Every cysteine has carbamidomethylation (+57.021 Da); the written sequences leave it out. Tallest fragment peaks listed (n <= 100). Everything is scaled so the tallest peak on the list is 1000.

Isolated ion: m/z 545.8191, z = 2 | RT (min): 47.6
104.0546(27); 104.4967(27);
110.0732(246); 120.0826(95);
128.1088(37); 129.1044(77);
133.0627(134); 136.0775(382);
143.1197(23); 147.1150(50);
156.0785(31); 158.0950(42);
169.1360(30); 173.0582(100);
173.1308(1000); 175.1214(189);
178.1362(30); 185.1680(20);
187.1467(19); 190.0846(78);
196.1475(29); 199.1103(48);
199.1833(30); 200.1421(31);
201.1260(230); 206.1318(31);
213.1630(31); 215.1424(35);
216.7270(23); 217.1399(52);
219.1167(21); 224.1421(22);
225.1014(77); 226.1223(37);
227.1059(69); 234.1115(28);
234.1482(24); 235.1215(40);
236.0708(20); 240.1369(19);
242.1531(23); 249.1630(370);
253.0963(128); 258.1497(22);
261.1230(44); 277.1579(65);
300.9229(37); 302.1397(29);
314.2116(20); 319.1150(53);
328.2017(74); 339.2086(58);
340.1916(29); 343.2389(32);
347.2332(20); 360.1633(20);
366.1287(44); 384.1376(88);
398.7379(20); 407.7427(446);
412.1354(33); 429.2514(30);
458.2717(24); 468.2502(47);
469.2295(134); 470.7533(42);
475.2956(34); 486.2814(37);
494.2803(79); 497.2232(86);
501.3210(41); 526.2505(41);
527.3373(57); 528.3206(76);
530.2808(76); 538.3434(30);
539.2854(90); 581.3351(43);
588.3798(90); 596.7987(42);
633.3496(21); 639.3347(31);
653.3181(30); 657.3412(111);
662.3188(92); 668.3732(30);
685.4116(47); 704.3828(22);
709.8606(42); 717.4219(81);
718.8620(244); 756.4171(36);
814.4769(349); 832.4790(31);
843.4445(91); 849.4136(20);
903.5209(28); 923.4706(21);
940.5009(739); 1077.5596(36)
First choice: YLPEIQLSK
Confidence: near certain, 99%
Lower-ranked matches: none
Formula: C51H83N11O15; Error: +15.2 ppm; Explained intensity: 26%; Cleavages seen: 7 of 8; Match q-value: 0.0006; Taxon: Carnobacterium divergens; Precursor neutral mass: 1089.624 Da
Identified fragments: 147.1150 is y(1), 234.1482 is y(2), 347.2332 is y(3), 475.2956 is y(4), 588.3798 is y(5), 717.4219 is y(6), 814.4769 is y(7), 407.7427 is y(7)++, 277.1579 is b(2), 129.1044 is y(1)-H2O, 458.2717 is y(4)-NH3, 398.7379 is y(7)-H2O++, 249.1630 is a(2), 340.1916 is int LPE, 468.2502 is int PEIQ, 581.3351 is int PEIQL, 668.3732 is int PEIQLS, 136.0775 is imm. Y
Likely interfering peptide: SLLMDHPSVYGYVR/3 at m/z 546.28, with 175.1214 is y(1), 201.1260 is b(2), 314.2116 is b(3), 494.2803 is y(4), 657.3412 is y(5), 756.4171 is y(6), 843.4445 is y(7), 940.5009 is y(8), 1077.5596 is y(9)

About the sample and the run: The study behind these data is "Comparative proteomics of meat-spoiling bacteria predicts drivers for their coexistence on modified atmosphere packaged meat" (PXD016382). Experimental condition: material: bacterial cells; medium: meat simulation medium; time: exponential growth phase. The protein sample was treated with trypsin for digestion. Fragmentation by HCD; spectra measured on Q Exactive HF-X.